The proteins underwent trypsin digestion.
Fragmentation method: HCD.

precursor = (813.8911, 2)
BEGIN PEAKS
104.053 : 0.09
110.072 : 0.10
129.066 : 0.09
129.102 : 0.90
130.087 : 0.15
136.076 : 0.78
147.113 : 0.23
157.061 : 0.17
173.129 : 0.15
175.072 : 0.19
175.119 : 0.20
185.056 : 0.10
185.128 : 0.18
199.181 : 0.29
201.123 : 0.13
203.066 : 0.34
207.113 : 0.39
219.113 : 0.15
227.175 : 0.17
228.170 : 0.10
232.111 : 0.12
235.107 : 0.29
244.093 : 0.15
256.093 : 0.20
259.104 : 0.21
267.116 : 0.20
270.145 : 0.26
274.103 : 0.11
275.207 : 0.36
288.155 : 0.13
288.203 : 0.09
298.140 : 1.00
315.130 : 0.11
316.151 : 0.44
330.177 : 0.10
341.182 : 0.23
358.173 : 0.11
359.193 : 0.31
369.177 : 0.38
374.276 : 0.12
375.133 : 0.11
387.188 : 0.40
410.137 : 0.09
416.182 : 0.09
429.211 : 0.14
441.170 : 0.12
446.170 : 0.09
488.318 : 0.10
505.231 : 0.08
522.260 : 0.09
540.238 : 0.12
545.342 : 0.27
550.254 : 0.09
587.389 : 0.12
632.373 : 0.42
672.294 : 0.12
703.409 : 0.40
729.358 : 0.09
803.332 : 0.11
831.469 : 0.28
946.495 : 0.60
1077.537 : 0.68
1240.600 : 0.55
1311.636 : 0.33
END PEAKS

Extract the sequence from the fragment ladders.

Precursor at m/z 813.8911 and 2+, hence neutral mass 1625.768 Da.

Series: y; read from: C-terminus; start: water plus a proton (19.018):
y1 147.113: +128.095 = K
y2 275.207: +128.094 = K
y3 374.276: +99.069 = V
y4 488.318: +114.042 = N
y5 545.342: +57.024 = G
y6 632.373: +87.031 = S
y7 703.409: +71.036 = A
y8 831.469: +128.060 = Q
y9 946.495: +115.026 = D
y10 1077.537: +131.042 = M
y11 1240.600: +163.063 = Y
y12 1311.636: +71.036 = A
From the final y ion to the full peptide (MH+): 315.14 = a gap (could be E + W, in either order)

For the b series, read from the N-terminus and start from a proton (1.007):
b2 203.066: +202.059 = a gap (could be A + M, or D + S, in either order)
b3 316.151: +113.085 = L/I
b4 387.188: +71.037 = A
b5 550.254: +163.066 = Y

From these steps alone: <202.059>LAYMDQASGNVKK. L stands for leucine or isoleucine, which have the same mass.

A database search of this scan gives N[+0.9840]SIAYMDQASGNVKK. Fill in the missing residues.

N[+0.9840]S weighs 202.059, for the gap of 202.059.
Peptide mass: 1625.772 Da (calculated).

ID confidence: 0.99
Marked peaks:
| m/z | ion |
|---|---|
| 298.14 | b(3)-H2O |
| 129.10 | y(1)-H2O |
| 136.08 | Y immonium |
| 1077.54 | y(10) |
| 946.50 | y(9) |
| 1240.60 | y(11) |
| 316.15 | b(3) |
| 632.37 | y(6) |
| 387.19 | b(4) |
| 703.41 | y(7) |
| 207.11 | int(AY-CO) |
| 369.18 | b(4)-H2O |
| 275.21 | y(2) |
| 203.07 | b(2) |
| 1311.64 | y(12) |
| 359.19 | a(4) |
| 235.11 | int(AY) |
| 831.47 | y(8) |
| 545.34 | y(5) |
| 147.11 | y(1) |
| 259.10 | int(SGN) |
| 175.07 | a(2) |
| 185.13 | int(IA) |
| 244.09 | int(DQ) |
| 173.13 | int(SI-CO) |
| 130.09 | y(1)-NH3 |
| 201.12 | int(SI) |
| 288.16 | a(3) |
| 374.28 | y(3) |
| 358.17 | int(SGNV) |
| 375.13 | int(MDQ) |
| 315.13 | int(DQA) |
| 488.32 | y(4) |
| 185.06 | b(2)-H2O |
| 228.17 | int(VK) |
| 104.05 | M immonium |
| 550.25 | b(5) |
| 410.14 | int(YMD) |
| 446.17 | int(MDQA) |